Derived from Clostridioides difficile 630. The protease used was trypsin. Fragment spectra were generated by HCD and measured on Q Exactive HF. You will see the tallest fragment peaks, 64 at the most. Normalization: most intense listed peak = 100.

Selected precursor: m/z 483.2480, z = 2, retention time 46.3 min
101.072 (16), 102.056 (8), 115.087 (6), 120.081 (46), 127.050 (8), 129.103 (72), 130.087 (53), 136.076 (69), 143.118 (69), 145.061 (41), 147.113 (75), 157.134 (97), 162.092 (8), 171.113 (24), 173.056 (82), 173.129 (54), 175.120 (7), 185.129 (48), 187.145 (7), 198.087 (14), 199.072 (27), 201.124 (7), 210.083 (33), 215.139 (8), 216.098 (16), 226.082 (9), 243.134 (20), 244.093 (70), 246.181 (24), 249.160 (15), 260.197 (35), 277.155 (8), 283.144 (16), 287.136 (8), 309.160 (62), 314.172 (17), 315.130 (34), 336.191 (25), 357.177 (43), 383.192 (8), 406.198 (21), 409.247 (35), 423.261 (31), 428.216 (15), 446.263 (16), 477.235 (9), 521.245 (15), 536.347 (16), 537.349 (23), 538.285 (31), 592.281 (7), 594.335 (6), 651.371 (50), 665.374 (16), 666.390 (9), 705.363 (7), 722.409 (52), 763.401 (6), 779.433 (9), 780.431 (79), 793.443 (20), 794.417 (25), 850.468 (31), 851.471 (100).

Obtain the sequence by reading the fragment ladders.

The precursor has m/z 483.2480 and charge 2+, which gives a neutral mass of 964.481 Da.

We read the y series from the C-terminus, starting from water plus a proton (19.018):
y1 147.113: +128.095 = K
y2 246.181: +99.068 = V
y3 409.247: +163.066 = Y
y4 538.285: +129.038 = E
y5 651.371: +113.086 = L/I
y6 722.409: +71.038 = A
y7 793.443: +71.034 = A
y8 850.468: +57.025 = G
Mass difference, last y ion to MH+: 115.02 = perhaps D

Beginning at a proton (1.007), read the b ions from the N-terminus:
b2 173.056: +172.049 = possibly D + G
b3 244.093: +71.037 = A
b4 315.130: +71.037 = A
b5 428.216: +113.086 = L/I

These steps get as far as [115.02 Da]GAALEYVK, leaving the gaps open. I and L are not distinguished.

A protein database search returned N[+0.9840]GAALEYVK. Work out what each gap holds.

115.02: N[+0.9840], 115.027 by calculation
Calculated mass 964.487 Da; observed 964.481 Da.

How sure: 0.99
Labelled peaks: Imm-E 102.056, y1-H2O 129.103, y1-NH3 130.087, Imm-Y 136.076, a2 145.061, y1 147.113, b2 173.056, a3 216.098, b3-H2O 226.082, b3 244.093, y2 246.181, a4 287.136, int ALE 314.172, b4 315.130, int LEY 406.198, y3 409.247, b5 428.216, int ALEY 477.235, y4 538.285, y5 651.371, y6 722.409, y7 793.443, y8 850.468